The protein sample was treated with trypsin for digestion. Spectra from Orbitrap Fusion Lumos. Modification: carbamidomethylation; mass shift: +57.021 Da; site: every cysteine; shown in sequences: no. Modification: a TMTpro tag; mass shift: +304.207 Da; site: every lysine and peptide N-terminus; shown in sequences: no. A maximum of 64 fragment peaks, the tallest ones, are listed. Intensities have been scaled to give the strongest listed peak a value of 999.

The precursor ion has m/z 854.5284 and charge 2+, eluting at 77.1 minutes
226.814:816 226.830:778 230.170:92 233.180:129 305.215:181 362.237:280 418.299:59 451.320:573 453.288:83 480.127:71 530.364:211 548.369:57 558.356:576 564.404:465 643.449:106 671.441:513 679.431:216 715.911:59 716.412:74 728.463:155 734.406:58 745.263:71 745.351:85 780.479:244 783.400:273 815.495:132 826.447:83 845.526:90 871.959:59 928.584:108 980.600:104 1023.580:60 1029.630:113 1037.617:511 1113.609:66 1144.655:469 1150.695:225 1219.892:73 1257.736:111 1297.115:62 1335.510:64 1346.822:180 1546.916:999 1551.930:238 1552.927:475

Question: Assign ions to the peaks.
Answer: 558.36 is b3, 451.32 is y1, 671.44 is b4, 1037.62 is y7, 1144.66 is b9, 564.40 is y2, 362.24 is b1, 780.48 is y4, 1150.70 is y8, 679.43 is y3, 530.36 is a3, 305.22 is tag ion, 1346.82 is y10, 728.46 is b5, 815.50 is b6, 1029.63 is b8, 1257.74 is b10, 928.58 is b7, 643.45 is a4, 980.60 is y6, 845.53 is parent-H2O²⁺

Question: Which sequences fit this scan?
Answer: GPVIGSLTDIK, 99%

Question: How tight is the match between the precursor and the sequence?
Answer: Theoretical m/z 854.5287; mass error -0.3 ppm.

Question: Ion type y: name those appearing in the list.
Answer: y1, y2, y3, y4, y6, y7, y8 and y10.

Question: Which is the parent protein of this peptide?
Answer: Putative GTP cyclohydrolase, riboflavin biosynthesis (Bd1533, Q6MMU0), residues 34 to 44.

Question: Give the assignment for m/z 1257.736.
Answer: m/z: 1257.736 | Ion: b10 | Description: the first 10 residues (GPVIGSLTDI), charge 1+